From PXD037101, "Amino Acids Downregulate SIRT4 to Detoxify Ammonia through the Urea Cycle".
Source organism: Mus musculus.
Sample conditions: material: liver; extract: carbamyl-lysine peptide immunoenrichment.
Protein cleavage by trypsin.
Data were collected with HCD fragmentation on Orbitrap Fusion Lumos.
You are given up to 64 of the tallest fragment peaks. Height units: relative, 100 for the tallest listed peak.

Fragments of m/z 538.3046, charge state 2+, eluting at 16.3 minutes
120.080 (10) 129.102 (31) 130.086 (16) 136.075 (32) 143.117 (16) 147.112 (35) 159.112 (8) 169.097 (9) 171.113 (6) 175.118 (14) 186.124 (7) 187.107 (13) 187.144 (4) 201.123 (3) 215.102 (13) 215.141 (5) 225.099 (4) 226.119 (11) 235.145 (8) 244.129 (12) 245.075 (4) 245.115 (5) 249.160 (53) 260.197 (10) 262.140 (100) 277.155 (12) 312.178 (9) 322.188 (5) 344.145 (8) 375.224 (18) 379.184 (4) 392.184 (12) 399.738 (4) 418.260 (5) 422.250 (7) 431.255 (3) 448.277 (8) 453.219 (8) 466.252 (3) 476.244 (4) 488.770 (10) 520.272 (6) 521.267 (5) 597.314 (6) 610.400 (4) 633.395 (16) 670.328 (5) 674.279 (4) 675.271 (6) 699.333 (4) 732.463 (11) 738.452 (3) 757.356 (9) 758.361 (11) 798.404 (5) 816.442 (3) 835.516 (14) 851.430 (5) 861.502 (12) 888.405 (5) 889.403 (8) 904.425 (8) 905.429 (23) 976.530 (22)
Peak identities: 129.102 y(1)-H2O; 130.086 y(1)-NH3; 147.112 y(1); 187.107 a(2); 215.102 b(2); 260.197 y(2); 344.145 b(3); 422.250 y(7)-H2O(2+); 431.255 y(7)(2+); 448.277 y(4); 488.770 y(8)(2+); 633.395 y(5); 732.463 y(6); 798.404 b(7)-H2O; 861.502 y(7); 976.530 y(8)
Interpretation: VDEVK(+57.02)STIK [likely]
Precursor neutral mass: 1074.595 Da